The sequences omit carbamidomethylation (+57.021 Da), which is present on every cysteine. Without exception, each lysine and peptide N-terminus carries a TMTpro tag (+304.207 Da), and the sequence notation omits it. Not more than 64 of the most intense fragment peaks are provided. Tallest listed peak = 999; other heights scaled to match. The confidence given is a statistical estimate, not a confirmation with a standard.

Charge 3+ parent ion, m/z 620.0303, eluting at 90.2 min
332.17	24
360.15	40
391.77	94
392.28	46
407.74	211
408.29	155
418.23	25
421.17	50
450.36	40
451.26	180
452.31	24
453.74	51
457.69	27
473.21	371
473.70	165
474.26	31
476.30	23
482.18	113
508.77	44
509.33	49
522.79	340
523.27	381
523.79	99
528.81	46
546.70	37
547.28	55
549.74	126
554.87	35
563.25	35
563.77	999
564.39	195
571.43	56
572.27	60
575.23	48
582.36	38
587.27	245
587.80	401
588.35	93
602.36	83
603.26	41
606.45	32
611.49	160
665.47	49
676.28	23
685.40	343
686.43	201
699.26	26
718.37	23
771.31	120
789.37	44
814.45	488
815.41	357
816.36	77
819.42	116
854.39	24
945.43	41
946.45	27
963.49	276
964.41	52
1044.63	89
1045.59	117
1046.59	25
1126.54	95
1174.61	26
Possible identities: {"VPALPYVPGLEVSGR": 0.90}
Intensity explained: 36%
Bond coverage: 8 of 14
Neutral mass: 1857.069 Da
Interpreted peaks:
mz,ion
391.77,b5++
407.74,y8++
418.23,y4
473.21,a2
523.27,b7++
547.28,y5
571.43,b8++
572.27,b3
587.80,y11++
685.40,b4
686.43,b4 iso1
814.45,y8
945.43,b6
946.45,b6 iso1
1044.63,b7

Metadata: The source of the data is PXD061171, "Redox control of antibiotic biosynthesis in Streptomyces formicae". The sample is from Streptomyces formicae. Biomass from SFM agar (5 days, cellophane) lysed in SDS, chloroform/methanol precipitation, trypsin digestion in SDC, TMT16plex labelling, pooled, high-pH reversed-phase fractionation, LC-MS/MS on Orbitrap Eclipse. Experimental condition: material: whole-cell biomass; medium: SFM agar; time: 5 days growth. Enzymatic digestion was performed using trypsin. Data were collected with CID fragmentation on Orbitrap Eclipse. Fragment m/z values are accurate only to about 0.5.